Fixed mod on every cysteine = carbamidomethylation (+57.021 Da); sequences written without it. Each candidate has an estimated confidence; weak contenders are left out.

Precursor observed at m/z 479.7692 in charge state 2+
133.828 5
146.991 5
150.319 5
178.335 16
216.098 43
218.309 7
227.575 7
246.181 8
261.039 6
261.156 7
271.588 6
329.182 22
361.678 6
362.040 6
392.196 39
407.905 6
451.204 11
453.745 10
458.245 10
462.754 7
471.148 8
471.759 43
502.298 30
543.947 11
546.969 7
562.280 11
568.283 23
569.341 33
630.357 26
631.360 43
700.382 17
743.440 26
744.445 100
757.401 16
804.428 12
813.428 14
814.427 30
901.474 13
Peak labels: {"246.181": "y2+ +VK", "502.298": "y5+ +GAQ", "630.357": "y6+ +Q", "743.440": "y7+ +L", "216.098": "b2+ +SQ", "329.182": "b3+ +L"}
Matches:
#1 SQLQGAQVK: 99%
Molecular formula: C40H71N13O14
Calculated mass: 957.5243 Da
Mass error: -0.5 ppm
Matched intensity: 22%
Cleavages seen: 4 of 8
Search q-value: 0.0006
Source protein: UDP-N-acetylglucosamine 1-carboxyvinyltransferase 1 (murA1, Q931H5)
Position in protein: 361-369
Observed mass: 957.524 Da
Stretches of unproven order: S1-Q2, G5-Q7, V8-K9

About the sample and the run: This sample is of Staphylococcus aureus origin. Activity-based protein profiling was used to find active retaining glycosidases in methicillin-resistant Staphylococcus aureus as possible drug targets. Live USA300 JE2 cells were labelled with a cocktail of three biotinylated glycosidase probes or with DMSO vehicle, in three biological replicates, and the probe-bound proteins were enriched on streptavidin and identified by LC-MS/MS. Candidate enzymes were then tested by CRISPRi silencing for growth, biofilm formation and virulence. Sample conditions: strain: USA300 JE2; material: cells; medium: tryptic soy agar with 100 mM MgCl2; time: 24 h growth; extract: streptavidin enrichment of probe-labelled proteins. Enzymatic digestion was performed using trypsin. For these measurements the instrument was LTQ Orbitrap and fragmentation was done by CID.